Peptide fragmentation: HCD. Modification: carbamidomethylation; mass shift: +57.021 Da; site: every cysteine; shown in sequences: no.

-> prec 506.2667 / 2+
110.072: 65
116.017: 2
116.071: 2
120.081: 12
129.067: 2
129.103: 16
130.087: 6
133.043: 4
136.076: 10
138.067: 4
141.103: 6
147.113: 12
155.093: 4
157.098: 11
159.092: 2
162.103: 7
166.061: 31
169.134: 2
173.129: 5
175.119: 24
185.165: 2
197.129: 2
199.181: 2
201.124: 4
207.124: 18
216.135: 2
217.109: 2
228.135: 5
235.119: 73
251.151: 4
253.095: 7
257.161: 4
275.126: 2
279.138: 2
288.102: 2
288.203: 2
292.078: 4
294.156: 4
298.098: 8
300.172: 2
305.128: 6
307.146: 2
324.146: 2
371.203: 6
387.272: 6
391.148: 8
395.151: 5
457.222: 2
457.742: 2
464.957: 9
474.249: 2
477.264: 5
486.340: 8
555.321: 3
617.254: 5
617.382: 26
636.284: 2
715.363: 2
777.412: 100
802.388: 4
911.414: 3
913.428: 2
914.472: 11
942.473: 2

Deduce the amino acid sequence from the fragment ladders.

A neutral mass of 1010.519 Da follows from the precursor at m/z 506.2667 with charge 2+.

Series: y; read from: C-terminus; start: water plus a proton (19.018):
y1 175.119: +156.101 = R
y3 387.272: +212.153 = perhaps L/I + V (order unknown)
y4 486.340: +99.068 = V
y5 617.382: +131.042 = M
y6 777.412: +160.030 = C(+57.02)
y7 914.472: +137.060 = H
Beyond the last y ion, up to the whole peptide (MH+): 97.05 = P

From a start of one proton (1.007), the b ions read from the N-terminal end:
b2 235.119: +234.112 = perhaps A + Y, or F + S, or H + P (order unknown)
b3 395.151: +160.032 = C(+57.02)

These steps get as far as PHCMV<gap 212.153>R, leaving the gaps open.

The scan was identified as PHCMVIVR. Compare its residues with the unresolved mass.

212.153: IV, 212.152 by calculation
Calculated mass 1010.515 Da; observed 1010.519 Da.

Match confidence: 99%
Peaks accounted for: H immonium at 110.072; C(cam) immonium at 133.043; y1 at 175.119; a2 at 207.124; b2-H2O at 217.109; b2 at 235.119; y2-NH3 at 257.161; int. CM at 292.078; int. HC at 298.098; y3 at 387.272; int. CMV at 391.148; b3 at 395.151; y7++ at 457.742; y4 at 486.340; y5 at 617.382; y6 at 777.412; y7 at 914.472